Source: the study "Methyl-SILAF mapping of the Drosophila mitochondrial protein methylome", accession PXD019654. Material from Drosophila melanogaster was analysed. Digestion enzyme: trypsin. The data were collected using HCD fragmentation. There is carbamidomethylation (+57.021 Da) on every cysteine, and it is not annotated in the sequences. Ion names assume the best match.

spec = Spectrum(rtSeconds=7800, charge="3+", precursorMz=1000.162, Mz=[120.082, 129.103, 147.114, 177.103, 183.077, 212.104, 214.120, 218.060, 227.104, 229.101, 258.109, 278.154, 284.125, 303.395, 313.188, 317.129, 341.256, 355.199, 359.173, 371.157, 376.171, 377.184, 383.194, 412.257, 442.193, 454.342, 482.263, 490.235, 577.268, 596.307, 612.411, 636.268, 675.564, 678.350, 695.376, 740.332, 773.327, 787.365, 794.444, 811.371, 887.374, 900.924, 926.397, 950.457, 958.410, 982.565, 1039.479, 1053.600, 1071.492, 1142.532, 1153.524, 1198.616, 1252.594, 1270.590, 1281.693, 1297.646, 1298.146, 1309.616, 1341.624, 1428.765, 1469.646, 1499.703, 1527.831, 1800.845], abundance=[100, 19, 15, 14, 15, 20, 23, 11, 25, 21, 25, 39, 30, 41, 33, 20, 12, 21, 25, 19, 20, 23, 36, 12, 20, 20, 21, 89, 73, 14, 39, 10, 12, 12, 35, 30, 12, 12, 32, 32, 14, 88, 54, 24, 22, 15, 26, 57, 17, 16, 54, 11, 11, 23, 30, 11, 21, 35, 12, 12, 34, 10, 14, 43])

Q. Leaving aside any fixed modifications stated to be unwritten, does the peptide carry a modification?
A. No modifications to list.

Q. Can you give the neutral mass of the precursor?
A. Take the m/z, subtract 1.00728, multiply what remains by 3, and you get 2997.464 Da.

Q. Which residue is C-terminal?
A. It is lysine (K).

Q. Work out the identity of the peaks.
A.
m/z 147.11: y1
m/z 636.27: y5
m/z 773.33: y6
m/z 887.37: y7
m/z 958.41: y8
m/z 1071.49: y9
m/z 1142.53: y10
m/z 1270.59: y12
m/z 1341.62: y13
m/z 1499.70: y15
m/z 1800.85: y18
m/z 900.92: y18(2+)
m/z 950.46: y19(2+)
m/z 1297.65: y26(2+)
m/z 258.11: b3
m/z 787.37: b8
m/z 1198.62: b12
m/z 129.10: y1-H2O
m/z 183.08: b2-H2O
m/z 284.13: PEG internal
m/z 313.19: VVN internal
m/z 359.17: PGFG internal
m/z 377.18: FGTA internal
m/z 383.19: PEGV internal
m/z 412.26: VVNV internal
m/z 482.26: PEGVV internal
m/z 596.31: PEGVVN internal
m/z 120.08: imm. F
m/z 1298.15: y26(2+)+i

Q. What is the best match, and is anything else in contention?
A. EAGFPEGVVNVVPGFGTAGAALANHCDVDK (very likely)

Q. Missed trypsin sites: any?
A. Zero.

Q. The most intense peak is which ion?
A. Assignment for m/z 120.082: imm. F, i.e. the immonium ion of phenylalanine.